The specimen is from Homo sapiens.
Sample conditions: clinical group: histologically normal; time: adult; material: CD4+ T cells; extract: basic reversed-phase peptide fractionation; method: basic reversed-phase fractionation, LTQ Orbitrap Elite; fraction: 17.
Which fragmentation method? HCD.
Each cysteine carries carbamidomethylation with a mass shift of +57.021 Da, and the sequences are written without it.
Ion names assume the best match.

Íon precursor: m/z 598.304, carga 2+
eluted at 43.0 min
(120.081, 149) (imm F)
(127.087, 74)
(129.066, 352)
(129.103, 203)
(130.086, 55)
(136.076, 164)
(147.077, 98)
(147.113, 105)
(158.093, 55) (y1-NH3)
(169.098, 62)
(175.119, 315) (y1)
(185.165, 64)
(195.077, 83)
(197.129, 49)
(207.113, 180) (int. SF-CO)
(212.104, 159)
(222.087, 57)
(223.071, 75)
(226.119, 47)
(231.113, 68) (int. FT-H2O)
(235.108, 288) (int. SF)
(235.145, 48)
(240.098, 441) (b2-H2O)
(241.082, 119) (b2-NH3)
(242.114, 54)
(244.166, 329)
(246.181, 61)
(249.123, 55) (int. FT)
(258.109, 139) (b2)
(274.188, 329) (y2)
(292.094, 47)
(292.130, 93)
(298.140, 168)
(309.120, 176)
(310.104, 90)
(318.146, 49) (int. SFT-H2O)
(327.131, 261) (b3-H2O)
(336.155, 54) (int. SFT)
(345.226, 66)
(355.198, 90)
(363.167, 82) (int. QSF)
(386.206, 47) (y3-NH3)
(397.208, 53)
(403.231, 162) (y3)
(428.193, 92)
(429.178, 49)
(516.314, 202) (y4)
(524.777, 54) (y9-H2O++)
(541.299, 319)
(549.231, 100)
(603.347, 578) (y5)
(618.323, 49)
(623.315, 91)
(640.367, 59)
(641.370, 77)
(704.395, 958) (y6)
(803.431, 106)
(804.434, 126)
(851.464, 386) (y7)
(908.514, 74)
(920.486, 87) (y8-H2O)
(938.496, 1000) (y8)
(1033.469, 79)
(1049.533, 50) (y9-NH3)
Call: EQSFTSLEVR, probability 0.99
Modifications: none
Chemical formula: C51H82N14O19
Calculated monoisotopic mass: 1194.5881 Da
Share of listed intensity explained: 60%
Backbone bonds with an ion: 8 of 9
Measured neutral mass: 1194.593 Da
Order not fixed by the main ion series: E1-Q2